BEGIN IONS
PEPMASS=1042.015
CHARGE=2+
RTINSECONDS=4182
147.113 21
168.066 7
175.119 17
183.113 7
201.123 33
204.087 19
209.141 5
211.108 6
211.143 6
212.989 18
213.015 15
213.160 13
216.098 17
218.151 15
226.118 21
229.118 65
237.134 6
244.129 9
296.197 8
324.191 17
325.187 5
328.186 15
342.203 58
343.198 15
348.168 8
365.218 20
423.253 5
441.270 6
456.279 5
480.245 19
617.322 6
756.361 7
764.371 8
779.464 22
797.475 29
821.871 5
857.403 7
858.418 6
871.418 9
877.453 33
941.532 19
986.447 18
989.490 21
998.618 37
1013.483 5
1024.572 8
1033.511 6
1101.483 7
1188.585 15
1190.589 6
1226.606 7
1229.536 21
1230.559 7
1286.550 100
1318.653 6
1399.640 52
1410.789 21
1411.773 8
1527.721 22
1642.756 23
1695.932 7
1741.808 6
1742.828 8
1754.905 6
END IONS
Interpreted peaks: 147.113 (y1 +K) | 218.151 (y2 +A) | 365.218 (y3 +F) | 480.245 (y4 +D) | 756.361 (y6 +FE) | 857.403 (y7 +T) | 986.447 (y8 +E) | 1101.483 (y9 +D) | 1229.536 (y11 +GA) | 1286.550 (y12 +G) | 1399.640 (y13 +I) | 1527.721 (y14 +K) | 764.371 (y14^2+) | 1642.756 (y15 +D) | 821.871 (y15^2+) | 1741.808 (y16 +V) | 871.418 (y16^2+) | 229.118 (b2 +EV) | 342.203 (b3 +I) | 441.270 (b4 +V) | 797.475 (b7 +DKI) | 211.108 (b2-H2O) | 324.191 (b3-H2O) | 423.253 (b4-H2O) | 779.464 (b7-H2O) | 201.123 (a2) | 1033.511 (prec-NH3^2+) | 213.160 (internal VI) | 244.129 (internal DK) | 328.186 (internal IVD) | 343.198 (internal VDK) | 456.279 (internal IVDK)
Sequences that fit:
1. EVIVDKIGGADETFEDFAK - 99%
Modified residues: none
Chemical formula: C93H143N21O33
Matched intensity: 63%
Backbone bonds with an ion: 15 of 18
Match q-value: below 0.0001
Source protein: ADF-H domain-containing protein (DPMN_093834, A0A9D4R1D6)
Position in protein: 38-56
Order not fixed by the main ion series: E1-V2, G9-A10, F14-E15

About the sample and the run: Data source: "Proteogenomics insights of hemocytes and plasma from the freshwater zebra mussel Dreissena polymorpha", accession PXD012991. Sample source (organism): Dreissena polymorpha. Digestion of the proteins employed trypsin. Run on Q Exactive.